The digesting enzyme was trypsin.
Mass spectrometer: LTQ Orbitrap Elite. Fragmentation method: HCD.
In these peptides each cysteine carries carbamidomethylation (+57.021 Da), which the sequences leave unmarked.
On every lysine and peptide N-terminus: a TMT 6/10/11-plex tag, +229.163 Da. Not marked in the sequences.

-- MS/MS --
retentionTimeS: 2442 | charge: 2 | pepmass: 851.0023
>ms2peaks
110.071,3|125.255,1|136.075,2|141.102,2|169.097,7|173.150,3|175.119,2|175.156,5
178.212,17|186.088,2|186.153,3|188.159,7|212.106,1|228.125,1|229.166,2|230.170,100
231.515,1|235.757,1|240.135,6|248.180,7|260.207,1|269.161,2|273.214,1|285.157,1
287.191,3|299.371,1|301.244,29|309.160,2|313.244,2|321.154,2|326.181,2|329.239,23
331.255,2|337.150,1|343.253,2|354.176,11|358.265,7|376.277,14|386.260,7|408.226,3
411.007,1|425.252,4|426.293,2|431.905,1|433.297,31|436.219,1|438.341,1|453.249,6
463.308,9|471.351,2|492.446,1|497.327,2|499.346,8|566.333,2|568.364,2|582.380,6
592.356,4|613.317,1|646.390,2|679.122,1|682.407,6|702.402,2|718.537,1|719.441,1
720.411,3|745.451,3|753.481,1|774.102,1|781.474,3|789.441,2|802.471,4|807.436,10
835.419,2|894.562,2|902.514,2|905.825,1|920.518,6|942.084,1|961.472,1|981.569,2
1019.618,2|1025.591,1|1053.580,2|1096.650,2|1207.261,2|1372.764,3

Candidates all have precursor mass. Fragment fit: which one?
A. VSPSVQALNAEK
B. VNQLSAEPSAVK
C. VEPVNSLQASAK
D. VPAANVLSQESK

Best fit: D
b and y ions that find a matching peak: 3 for A, 3 for B, 3 for C and 14 for D.

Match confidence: 99%
Interpreted peaks:
y1	376.277
y2	463.308
y3	592.356
y4	720.411
y5	807.436
y6	920.518
y11	1372.764
b1	329.239
b2	426.293
b3	497.327
b4	568.364
b5	682.407
b6	781.474
b7	894.562
y1-H2O	358.265
y4-H2O	702.402
y5-H2O	789.441
y6-H2O	902.514
a1	301.244
a6	753.481
internal-PAA	240.135
internal-ANV	285.157
internal-PAAN	354.176
internal-PAANV	453.249
internal-PAANVL	566.333
intact tag	230.170